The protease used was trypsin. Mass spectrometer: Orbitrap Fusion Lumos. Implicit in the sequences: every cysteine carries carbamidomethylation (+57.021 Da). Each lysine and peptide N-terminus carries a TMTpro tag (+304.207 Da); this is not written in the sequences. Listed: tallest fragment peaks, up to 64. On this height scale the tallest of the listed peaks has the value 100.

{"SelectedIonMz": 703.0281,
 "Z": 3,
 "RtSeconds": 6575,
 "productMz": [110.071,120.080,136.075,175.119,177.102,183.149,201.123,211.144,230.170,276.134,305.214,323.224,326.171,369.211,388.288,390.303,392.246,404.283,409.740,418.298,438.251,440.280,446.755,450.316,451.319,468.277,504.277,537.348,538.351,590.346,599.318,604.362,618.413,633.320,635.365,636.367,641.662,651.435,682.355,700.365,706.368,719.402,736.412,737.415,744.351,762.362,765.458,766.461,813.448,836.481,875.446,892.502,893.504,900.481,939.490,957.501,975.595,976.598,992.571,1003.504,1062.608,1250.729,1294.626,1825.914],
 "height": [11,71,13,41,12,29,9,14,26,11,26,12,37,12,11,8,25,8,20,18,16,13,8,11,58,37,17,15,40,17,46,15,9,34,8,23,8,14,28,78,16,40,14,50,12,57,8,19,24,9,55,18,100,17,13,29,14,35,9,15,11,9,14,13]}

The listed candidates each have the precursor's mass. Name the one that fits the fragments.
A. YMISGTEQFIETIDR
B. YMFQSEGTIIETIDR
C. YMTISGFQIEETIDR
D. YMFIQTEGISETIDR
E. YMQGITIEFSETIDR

Best fit: C
Matching the b and y ions to the spectrum gives 6 for A, 5 for B, 13 for C, 5 for D and 5 for E.

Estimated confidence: near certain, 99%
Assigned peaks:
700.365 b3
120.080 imm F
762.362 y6
875.446 y7
599.318 b2
175.119 y1
468.277 b1
633.320 y5
957.501 b6
682.355 b3-18
305.214 whole tag
813.448 b4
504.277 y4
900.481 b5
1003.504 y8
1294.626 y11
939.490 b6-18
136.075 imm Y
440.280 a1
744.351 y6-18
276.134 int FQ
201.123 int IS